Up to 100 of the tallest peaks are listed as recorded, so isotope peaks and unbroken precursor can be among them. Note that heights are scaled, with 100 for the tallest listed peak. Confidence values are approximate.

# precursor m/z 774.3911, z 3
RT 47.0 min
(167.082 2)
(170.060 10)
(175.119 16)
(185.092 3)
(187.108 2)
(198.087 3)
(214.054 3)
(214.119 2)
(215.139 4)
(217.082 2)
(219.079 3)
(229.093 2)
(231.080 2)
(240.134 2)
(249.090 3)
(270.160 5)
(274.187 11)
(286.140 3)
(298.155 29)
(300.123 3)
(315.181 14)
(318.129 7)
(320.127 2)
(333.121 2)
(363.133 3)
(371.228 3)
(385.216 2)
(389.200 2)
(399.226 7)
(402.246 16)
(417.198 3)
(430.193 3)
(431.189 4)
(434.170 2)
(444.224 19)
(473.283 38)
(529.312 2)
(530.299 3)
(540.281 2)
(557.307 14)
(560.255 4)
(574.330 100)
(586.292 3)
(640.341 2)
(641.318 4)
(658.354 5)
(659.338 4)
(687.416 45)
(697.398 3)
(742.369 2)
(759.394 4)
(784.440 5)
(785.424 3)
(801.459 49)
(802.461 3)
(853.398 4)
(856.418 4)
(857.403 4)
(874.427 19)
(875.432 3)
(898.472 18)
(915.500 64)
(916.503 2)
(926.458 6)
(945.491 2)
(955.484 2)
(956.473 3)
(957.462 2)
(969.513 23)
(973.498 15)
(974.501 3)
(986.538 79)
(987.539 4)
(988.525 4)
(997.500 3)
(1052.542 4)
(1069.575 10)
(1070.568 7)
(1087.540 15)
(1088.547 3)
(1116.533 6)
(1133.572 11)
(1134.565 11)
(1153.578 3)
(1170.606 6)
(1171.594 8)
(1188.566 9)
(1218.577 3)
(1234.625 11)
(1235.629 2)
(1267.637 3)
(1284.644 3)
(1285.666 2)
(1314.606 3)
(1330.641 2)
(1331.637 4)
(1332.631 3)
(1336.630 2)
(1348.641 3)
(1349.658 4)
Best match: WKEITTDVNTM(+15.99)ANNLTAQVR
Confidence: 0.99
Modified residues: oxidation on M11; Bond coverage: 17 of 19; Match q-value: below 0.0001; Protein: histidine kinase (SMACR_00616, A0A8S8ZHC5); Residues: 629-648; Taxon: Sordaria macrospora; Residues whose order the peaks leave open: W1-K2, T6-D7
Peak annotations: 175.119 y1, 274.187 y2, 402.246 y3, 473.283 y4, 574.330 y5, 687.416 y6, 801.459 y7, 915.500 y8, 986.538 y9, 1133.572 y10, 1234.625 y11, 315.181 b2, 444.224 b3, 557.307 b4, 658.354 b5, 874.427 b7, 973.498 b8, 1087.540 b9, 385.216 y3-17, 898.472 y8-17, 969.513 y9-17, 1069.575 y10-64, 1330.641 y12-18, 1331.637 y12-17, 298.155 b2-17, 540.281 b4-17, 640.341 b5-18, 742.369 b6-17, 856.418 b7-18, 857.403 b7-17, 955.484 b8-18, 956.473 b8-17, 529.312 a4, 214.119 internal VN, 215.139 internal IT, 217.082 internal TD, 219.079 internal M(+15.99)A, 229.093 internal NN, 231.080 internal TM(+15.99)-18, 249.090 internal TM(+15.99), 318.129 internal TTD, 320.127 internal TM(+15.99)A, 333.121 internal M(+15.99)AN, 363.133 internal NTM(+15.99), 371.228 internal KEI, 417.198 internal TTDV, 430.193 internal TDVN, 434.170 internal NTM(+15.99)A, 802.461 y7 isotope, 875.432 b7 isotope, 916.503 y8 isotope, 974.501 b8 isotope, 987.539 y9 isotope, 1088.547 b9 isotope, 1235.629 y11 isotope, 1332.631 y12-17 isotope

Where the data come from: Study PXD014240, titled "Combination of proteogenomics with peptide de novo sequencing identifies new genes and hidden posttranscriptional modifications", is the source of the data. The sample originates from Sordaria macrospora. Recorded for this sample: strain: R19027 (wild type); genotype: wild type; genome: PRJNA391581; material: mycelium; time: 7 days; medium: BMM liquid medium; method: trypsin digestion, pH 8. Enzyme: trypsin.